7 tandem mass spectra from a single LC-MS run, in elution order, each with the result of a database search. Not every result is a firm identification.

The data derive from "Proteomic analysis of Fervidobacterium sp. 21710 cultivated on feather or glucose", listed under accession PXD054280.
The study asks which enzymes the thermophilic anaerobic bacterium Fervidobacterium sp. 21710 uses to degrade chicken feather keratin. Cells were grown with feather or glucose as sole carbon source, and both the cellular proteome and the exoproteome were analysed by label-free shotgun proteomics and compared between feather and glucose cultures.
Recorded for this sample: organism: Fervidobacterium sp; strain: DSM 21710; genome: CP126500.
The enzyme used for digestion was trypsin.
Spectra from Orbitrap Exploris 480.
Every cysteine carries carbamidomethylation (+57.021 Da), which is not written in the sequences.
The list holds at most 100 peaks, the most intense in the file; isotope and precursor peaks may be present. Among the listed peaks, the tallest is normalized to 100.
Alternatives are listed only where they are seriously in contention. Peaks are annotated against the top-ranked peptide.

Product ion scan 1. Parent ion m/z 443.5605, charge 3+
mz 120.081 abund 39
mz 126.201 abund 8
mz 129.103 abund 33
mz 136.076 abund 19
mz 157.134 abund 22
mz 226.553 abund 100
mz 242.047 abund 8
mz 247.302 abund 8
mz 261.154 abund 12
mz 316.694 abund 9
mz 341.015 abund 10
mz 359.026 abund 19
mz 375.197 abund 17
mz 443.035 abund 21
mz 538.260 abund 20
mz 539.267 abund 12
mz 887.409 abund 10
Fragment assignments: y2 261.154 | y3 375.197 | y4 538.260 | y7 887.409 | y1-H2O 129.103 | a2 157.134 | imm. F 120.081 | imm. Y 136.076 | y4 iso1 539.267
First choice: ALKEAFMYNNK
Assignment confidence: 0.90
Runners-up: none close

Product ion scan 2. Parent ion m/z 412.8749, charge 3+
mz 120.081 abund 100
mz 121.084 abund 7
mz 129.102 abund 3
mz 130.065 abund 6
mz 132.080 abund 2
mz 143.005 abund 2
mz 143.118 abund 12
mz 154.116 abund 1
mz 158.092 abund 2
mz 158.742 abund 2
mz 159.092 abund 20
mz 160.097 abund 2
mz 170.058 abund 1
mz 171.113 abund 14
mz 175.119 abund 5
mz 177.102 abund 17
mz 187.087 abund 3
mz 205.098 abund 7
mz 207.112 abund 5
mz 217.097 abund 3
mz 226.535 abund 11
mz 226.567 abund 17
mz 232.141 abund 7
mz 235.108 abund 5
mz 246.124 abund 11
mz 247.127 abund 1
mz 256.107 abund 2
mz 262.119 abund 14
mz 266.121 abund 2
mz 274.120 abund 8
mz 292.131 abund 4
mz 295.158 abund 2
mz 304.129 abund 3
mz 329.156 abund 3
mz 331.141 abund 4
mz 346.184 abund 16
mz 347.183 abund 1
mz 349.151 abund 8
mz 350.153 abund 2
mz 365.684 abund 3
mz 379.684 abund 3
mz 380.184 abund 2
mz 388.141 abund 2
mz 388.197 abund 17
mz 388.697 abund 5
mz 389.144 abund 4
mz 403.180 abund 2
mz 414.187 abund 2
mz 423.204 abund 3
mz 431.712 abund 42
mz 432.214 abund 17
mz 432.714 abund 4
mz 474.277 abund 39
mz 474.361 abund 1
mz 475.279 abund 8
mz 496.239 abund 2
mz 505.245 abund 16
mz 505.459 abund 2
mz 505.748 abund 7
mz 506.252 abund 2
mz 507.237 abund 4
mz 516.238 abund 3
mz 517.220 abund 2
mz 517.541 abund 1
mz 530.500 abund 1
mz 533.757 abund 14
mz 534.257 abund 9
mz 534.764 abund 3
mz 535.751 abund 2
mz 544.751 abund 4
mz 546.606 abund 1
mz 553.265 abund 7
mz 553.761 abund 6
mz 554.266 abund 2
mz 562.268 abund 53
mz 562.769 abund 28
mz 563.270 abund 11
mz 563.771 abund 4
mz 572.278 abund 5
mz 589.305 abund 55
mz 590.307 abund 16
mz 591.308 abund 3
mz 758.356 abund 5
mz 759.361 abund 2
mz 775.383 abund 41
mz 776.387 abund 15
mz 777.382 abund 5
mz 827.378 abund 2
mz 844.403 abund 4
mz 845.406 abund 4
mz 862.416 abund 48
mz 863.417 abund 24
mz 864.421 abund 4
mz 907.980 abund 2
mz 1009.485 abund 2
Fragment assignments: y1 175.119 | y2 232.141 | y3 346.184 | y4 474.277 | y5 589.305 | y5^2 295.158 | y6 775.383 | y6^2 388.197 | y7 862.416 | y7^2 431.712 | y8 1009.485 | y8^2 505.245 | y9^2 533.757 | y10^2 562.268 | b2 171.113 | y1-NH3 158.092 | y3-NH3 329.156 | y5-NH3 572.278 | y6-NH3 758.356 | y6-NH3^2 379.684 | y7-H2O 844.403 | y8-H2O^2 496.239 | y10-H2O^2 553.265 | a2 143.118 | GF-CO internal 177.102 | GF internal 205.098 | FS-CO internal 207.112 | FS-H2O internal 217.097 | FS internal 235.108 | SW-CO internal 246.124 | SW-H2O internal 256.107 | GGF internal 262.119 | SW internal 274.120 | GFS internal 292.131 | GGFS internal 349.151 | SWD internal 389.144 | imm. F 120.081 | imm. W 159.092 | imm. F iso1 121.084 | imm. W iso1 160.097 | SW-CO internal iso1 247.127 | GGFS internal iso1 350.153 | y6-NH3^2 iso1 380.184 | y6^2 iso1 388.697 | y7^2 iso1 432.214 | y7^2 iso2 432.714 | y4 iso1 475.279 | y8^2 iso1 505.748 | y8^2 iso2 506.252 | y9^2 iso1 534.257 | y10^2 iso1 562.769 | y10^2 iso2 563.270 | y10^2 iso3 563.771 | y5 iso1 590.307 | y5 iso2 591.308 | y6-NH3 iso1 759.361 | y6 iso1 776.387 | y7-H2O iso1 845.406 | y7 iso1 863.417 | y7 iso2 864.421
First choice: LGGFSWDKNGR
Assignment confidence: 0.99
Runners-up: none close

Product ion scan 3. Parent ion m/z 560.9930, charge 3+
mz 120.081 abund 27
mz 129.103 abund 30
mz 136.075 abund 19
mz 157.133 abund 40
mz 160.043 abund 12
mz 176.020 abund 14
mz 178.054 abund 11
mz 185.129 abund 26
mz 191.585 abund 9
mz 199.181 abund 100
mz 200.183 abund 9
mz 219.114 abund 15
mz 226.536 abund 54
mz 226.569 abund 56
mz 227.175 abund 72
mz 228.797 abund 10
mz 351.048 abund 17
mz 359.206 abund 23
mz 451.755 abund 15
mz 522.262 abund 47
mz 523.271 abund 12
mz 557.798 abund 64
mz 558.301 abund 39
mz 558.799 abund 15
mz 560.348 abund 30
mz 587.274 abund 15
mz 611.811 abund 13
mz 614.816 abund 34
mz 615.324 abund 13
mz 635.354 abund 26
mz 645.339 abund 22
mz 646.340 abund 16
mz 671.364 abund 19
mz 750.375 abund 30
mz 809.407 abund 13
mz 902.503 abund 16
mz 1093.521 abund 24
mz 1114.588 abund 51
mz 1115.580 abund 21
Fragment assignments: y8 902.503 | y8^2 451.755 | y10 1114.588 | y10^2 557.798 | y11^2 614.816 | y12^2 671.364 | b2 227.175 | a2 199.181 | a2 iso1 200.183 | y10^2 iso1 558.301 | y10^2 iso2 558.799
First choice: IIILNPDNSVKEIRG
Assignment confidence: 0.90
Runners-up: none close

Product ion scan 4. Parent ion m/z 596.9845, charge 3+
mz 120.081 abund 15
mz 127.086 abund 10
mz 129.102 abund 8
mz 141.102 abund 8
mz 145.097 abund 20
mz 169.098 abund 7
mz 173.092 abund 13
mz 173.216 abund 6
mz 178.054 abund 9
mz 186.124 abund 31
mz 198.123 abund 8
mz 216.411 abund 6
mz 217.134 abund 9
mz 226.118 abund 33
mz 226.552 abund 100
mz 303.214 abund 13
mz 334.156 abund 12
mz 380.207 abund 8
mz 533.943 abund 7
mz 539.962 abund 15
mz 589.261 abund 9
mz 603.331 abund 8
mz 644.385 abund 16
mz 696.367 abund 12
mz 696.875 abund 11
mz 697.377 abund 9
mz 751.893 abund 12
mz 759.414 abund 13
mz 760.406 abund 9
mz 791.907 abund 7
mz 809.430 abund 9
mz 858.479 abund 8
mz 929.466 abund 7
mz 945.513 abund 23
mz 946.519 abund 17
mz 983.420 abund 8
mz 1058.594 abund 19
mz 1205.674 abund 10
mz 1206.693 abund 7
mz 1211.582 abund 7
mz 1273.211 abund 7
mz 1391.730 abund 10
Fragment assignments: y5 644.385 | y6 759.414 | y6^2 380.207 | y7 858.479 | y8 945.513 | y9 1058.594 | y10 1205.674 | y10^2 603.331 | y11 1391.730 | y11^2 696.367 | y12^2 760.406 | b2 173.092 | y12-NH3^2 751.893 | a2 145.097 | imm. F 120.081 | y11^2 iso1 696.875 | y11^2 iso2 697.377 | y8 iso1 946.519
First choice: ATPQWFISVDKNNLR
Assignment confidence: 0.99
Runners-up: none close

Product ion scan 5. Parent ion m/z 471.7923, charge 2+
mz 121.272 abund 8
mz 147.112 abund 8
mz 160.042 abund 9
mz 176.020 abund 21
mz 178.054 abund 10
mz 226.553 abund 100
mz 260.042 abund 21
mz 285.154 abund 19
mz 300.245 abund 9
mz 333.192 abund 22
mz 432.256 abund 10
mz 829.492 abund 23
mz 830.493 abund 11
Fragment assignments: y1 147.112 | y2 333.192 | y3 432.256 | y7 829.492 | b3 285.154 | y7 iso1 830.493
First choice: IGNLIVWK
Assignment confidence: 0.98
Runners-up: none close

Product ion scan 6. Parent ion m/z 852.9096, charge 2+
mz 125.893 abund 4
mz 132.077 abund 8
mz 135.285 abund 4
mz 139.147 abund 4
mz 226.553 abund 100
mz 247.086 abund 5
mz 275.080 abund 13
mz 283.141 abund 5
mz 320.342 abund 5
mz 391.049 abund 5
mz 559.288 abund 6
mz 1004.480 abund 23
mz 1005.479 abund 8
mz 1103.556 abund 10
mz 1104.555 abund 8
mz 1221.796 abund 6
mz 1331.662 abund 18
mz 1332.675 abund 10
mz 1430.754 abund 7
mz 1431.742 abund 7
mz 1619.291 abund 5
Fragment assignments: y8 1004.480 | y9 1103.556 | y11 1331.662 | y12 1430.754 | b2 275.080 | a2 247.086 | y8 iso1 1005.479 | y9 iso1 1104.555 | y11 iso1 1332.675
First choice: NCVDLVSEEELLER
Assignment confidence: 0.90
Runners-up: none close

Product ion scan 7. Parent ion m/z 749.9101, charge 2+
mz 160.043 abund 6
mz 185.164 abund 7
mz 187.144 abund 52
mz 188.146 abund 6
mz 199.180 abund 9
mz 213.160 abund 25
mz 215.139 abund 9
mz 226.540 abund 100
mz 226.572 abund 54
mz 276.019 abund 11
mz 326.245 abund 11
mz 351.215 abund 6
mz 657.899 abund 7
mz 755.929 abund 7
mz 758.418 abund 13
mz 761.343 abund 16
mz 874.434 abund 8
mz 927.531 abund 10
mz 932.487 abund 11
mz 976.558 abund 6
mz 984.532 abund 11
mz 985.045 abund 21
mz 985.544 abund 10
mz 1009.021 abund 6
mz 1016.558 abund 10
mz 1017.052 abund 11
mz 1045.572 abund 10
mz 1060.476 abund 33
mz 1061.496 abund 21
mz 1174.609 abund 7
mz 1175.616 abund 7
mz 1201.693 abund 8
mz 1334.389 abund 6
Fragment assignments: y7 761.343 | y8 874.434 | y10 1060.476 | b2 213.160 | b3 326.245 | a2 185.164
First choice: VLLIGEIGGEDEVR
Assignment confidence: 0.45
Runners-up: VLIIGEIGGEDEVR 0.45
These differ only by I and L, which have the same mass.